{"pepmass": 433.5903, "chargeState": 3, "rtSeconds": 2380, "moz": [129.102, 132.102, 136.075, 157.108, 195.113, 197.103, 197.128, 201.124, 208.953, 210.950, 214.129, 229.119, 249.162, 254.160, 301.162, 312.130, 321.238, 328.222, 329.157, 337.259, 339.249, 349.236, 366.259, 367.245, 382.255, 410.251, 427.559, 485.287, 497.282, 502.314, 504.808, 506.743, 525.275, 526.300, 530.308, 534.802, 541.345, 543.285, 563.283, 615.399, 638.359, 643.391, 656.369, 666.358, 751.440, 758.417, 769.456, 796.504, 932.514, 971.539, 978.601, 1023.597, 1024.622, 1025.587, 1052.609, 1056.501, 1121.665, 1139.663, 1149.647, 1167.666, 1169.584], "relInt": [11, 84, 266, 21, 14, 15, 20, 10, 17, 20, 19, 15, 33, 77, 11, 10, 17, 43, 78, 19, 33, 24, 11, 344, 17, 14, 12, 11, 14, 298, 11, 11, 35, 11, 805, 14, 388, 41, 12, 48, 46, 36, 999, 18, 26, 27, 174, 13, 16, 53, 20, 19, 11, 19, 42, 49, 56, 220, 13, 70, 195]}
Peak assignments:
- y(1) +L, 132.102
- y(3) +PV, 328.222
- y(5) +GR, 541.345
- y(6) +D, 656.369
- y(7) +I, 769.456
- y(8) +Y, 932.514
- b(2) +RP, 254.160
- b(3) +I, 367.245
- b(4) +Y, 530.308
- b(5) +I, 643.391
- b(6) +D, 758.417
- b(8) +GR, 971.539
- b(9)²⁺ +P, 534.802
- b(10) +V, 1167.666
- y(6)-H2O, 638.359
- y(7)-H2O, 751.440
- b(3)-H2O, 349.236
- b(10)-H2O, 1149.647
- a(3), 339.249
- a(4), 502.314
- a(5), 615.399
- a(10), 1139.663
- internal PV, 197.128
- internal ID-CO, 201.124
- internal GR, 214.129
- internal ID, 229.119
- internal DGR, 329.157
- internal GRPV, 410.251
- imm. Y, 136.075
Peptide call: RPIYIDGRPVL [99%]
Formula: C60H99N17O15; Calculated monoisotopic mass: 1297.7507 Da; Precursor mass error: -1.2 ppm; Intensity explained: 84%; From protein: Microspherule protein 1 (MCRS1, Q96EZ8); Protein positions: 410-420; Organism: Homo sapiens

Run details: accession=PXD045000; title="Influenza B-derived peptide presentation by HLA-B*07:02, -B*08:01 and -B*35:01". The sample derives from Homo sapiens. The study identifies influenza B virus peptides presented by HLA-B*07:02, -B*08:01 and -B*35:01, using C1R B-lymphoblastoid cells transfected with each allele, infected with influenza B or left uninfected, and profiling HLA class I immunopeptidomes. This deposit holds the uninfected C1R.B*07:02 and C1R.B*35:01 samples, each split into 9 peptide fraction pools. Experimental condition: strain: C1R.B*07:02; material: B-lymphoblastoid cells; genotype: transfected with HLA-B*07:02; treatment: uninfected; extract: HLA class I peptides immunopurified with W6/32 antibody; fraction: pool 1. The peptides were not produced by a protease digestion step. Which instrument? Q Exactive.